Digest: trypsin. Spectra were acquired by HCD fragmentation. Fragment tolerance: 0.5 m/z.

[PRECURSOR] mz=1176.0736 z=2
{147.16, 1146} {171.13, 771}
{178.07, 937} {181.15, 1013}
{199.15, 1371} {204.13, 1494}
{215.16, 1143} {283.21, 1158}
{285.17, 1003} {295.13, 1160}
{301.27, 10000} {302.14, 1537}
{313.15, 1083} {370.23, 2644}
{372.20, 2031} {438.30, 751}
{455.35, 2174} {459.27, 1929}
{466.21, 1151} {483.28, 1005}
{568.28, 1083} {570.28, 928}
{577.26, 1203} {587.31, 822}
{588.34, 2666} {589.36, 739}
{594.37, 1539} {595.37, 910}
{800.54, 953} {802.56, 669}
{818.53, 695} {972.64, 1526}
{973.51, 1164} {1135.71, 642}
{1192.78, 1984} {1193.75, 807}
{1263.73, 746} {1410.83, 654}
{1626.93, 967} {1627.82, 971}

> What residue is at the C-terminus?
K, lysine.

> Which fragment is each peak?
147.16 is y1, 204.13 is y2, 301.27 is y3, 372.20 is y4, 459.27 is y5, 588.34 is y6, 800.54 is y8, 972.64 is y10, 1135.71 is y11, 568.28 is y11++, 1192.78 is y12, 1263.73 is y13, 1410.83 is y14, 1626.93 is y16, 283.21 is y3-H2O, 570.28 is y6-H2O, 594.37 is b6-H2O, 215.16 is a2, 589.36 is y6 13C, 973.51 is y10 13C, 1193.75 is y12 13C, 1627.82 is y16 13C

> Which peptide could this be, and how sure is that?
- EIPTNGLSEFAGYGDLVESAPGK: 99%

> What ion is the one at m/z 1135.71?
The ion y11 gives the peak at m/z 1135.71; it corresponds to the last 11 residues (YGDLVESAPGK), charge 1+.